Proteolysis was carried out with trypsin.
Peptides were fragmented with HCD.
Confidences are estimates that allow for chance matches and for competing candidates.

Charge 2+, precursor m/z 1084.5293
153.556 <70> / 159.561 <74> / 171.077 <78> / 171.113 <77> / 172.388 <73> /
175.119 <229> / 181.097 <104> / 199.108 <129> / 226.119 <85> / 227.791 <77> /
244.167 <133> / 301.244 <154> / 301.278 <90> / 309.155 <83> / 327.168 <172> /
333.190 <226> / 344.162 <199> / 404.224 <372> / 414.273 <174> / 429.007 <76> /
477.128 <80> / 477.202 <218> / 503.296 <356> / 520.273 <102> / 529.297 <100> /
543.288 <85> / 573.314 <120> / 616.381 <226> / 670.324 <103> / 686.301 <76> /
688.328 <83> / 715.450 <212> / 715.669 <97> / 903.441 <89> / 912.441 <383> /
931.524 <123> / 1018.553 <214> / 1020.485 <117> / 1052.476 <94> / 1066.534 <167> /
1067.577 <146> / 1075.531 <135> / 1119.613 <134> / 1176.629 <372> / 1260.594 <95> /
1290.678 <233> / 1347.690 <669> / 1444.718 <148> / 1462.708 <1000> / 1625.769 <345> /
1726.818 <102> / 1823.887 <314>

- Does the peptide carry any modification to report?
  Yes, deamidation on N8.

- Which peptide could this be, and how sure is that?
  VGSTPTYN[Deamidated]GNGTSTDVIVASAR
Reliability: high

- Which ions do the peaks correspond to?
  171.113  int(VA)
175.119  y1
181.097  int(TP-H2O)
199.108  int(TP)
226.119  b3-H2O
327.168  b4-H2O
333.190  y3
404.224  y4
477.202  int(PTYN[Deamidated])
503.296  y5
616.381  y6
688.328  b7-H2O
715.450  y7
903.441  y18-H2O²⁺
912.441  y18²⁺
931.524  y9
1018.553  y10
1075.531  precursor-H2O²⁺
1119.613  y11
1176.629  y12
1290.678  y13
1347.690  y14
1444.718  y15-H2O
1462.708  y15
1625.769  y16
1726.818  y17
1823.887  y18

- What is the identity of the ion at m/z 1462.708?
  The peak at m/z 1462.708 is assigned to y15, which represents the last 15 residues (NGNGTSTDVIVASAR), charge 1+.